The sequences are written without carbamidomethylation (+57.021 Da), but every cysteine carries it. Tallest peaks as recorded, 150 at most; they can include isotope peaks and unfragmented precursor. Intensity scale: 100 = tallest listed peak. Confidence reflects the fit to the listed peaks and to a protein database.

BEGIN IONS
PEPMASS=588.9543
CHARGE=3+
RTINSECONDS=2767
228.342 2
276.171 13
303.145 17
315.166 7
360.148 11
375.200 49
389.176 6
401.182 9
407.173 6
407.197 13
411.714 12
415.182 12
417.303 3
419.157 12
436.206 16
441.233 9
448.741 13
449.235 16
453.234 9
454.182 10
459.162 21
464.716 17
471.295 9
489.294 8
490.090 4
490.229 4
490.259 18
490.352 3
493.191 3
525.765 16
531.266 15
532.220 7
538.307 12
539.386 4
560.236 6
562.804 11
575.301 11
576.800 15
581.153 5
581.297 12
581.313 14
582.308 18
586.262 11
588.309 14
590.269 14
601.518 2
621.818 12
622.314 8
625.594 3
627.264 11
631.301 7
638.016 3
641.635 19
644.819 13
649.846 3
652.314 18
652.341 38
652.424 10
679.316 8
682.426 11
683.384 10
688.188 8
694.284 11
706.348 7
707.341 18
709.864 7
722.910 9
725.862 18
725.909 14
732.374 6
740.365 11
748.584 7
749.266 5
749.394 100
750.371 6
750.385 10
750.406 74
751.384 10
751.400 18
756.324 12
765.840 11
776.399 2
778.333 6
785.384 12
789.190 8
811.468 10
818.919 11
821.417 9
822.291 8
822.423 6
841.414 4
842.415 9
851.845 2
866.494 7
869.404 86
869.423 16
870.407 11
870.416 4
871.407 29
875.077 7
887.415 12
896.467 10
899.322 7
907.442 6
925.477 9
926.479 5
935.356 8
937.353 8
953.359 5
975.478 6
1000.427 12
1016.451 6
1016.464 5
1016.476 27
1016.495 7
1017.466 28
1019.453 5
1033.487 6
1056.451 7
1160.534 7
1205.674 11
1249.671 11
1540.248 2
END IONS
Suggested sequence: KYDLEGYFPASGVYR
Probability correct: 90%
Mods: none
Monoisotopic mass: 1763.8519 Da
Precursor mass error: -6.1 ppm
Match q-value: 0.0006
From protein: Serine--tRNA ligase (NEF87_002830, A0ABY6HSQ2)
Species: Candidatus Lokiarchaeum
Precursor neutral mass: 1763.841 Da
Fragment matches: y7+ (749.394), b7+ (869.404), y7++ (375.200), y6+ (652.341), b8+ (1016.476), b3+ (407.197), y8++ (448.741), internal DLEG (415.182), y5+ (581.297), b7+ M+1 (870.407), y8+ (896.467), internal ASGV (315.166), b6+ (706.348), b5-H2O+ (631.301), y7-NH3+ (732.374), b3-H2O+ (389.176), a7+ (841.414)

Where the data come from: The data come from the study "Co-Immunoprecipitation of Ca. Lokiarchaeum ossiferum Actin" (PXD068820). The origin of the sample is Candidatus Lokiarchaeum ossiferum. Recorded for this sample: material: formaldehyde-crosslinked cell lysate; treatment: IgG beads (control); extract: immunoprecipitation, on-bead digest. The protein sample was treated with trypsin for digestion. Acquisition instrument: timsTOF HT.